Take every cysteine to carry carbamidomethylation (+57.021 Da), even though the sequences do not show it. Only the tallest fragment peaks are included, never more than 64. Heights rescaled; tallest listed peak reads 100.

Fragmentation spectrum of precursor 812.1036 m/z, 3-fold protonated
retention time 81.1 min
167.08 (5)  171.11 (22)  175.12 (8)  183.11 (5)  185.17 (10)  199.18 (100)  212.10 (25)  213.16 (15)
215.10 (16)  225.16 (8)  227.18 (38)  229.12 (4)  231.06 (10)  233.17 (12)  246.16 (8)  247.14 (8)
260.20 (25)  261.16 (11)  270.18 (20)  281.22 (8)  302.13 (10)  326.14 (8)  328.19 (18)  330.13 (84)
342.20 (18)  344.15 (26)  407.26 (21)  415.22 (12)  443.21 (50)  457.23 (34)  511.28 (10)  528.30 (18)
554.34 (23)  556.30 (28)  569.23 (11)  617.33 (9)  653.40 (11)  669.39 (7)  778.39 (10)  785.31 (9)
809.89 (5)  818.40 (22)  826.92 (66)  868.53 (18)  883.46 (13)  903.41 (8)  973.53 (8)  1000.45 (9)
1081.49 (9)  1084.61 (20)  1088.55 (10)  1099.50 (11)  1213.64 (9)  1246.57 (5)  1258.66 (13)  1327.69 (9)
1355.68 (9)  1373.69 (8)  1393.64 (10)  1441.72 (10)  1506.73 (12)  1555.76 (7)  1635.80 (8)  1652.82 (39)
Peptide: LLDDVLLPNNNETDSKVFFLK
Conf.: 0.99
Modified residues: none; Chemical formula: C111H176N26O35; Error: +4.0 ppm; Matched intensity: 77%; Protein match: 14-3-3 domain-containing protein (DPMN_062437, A0A9D4C8W1); Protein's organism: Dreissena polymorpha; Observed mass: 2433.289 Da; Order taken from the database: T13-D14, S15-K16, L20-K21
Peak identities: 260.20: y2, 407.26: y3, 554.34: y4, 653.40: y5, 868.53: y7, 1084.61: y9, 1213.64: y10, 1327.69: y11, 1441.72: y12, 1555.76: y13, 778.39: y13++, 1652.82: y14, 826.92: y14++, 883.46: y15++, 227.18: b2, 342.20: b3, 457.23: b4, 556.30: b5, 669.39: b6, 818.40: y14-NH3++, 1635.80: b15-H2O, 199.18: a2, 528.30: a5, 185.17: internal-VL-CO, 212.10: internal-PN, 213.16: internal-VL, 215.10: internal-DV, 229.12: internal-LD, 231.06: internal-DD, 233.17: internal-FL-CO, 247.14: internal-VF, 261.16: internal-FL, 326.14: internal-PNN, 328.19: internal-DVL, 330.13: internal-DDV, 344.15: internal-LDD, 443.21: internal-LDDV, 569.23: internal-PNNNE

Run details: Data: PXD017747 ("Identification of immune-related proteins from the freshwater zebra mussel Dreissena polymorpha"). The sample analysed here came from Dreissena polymorpha. Protease used: trypsin. The spectra were recorded on Q Exactive HF.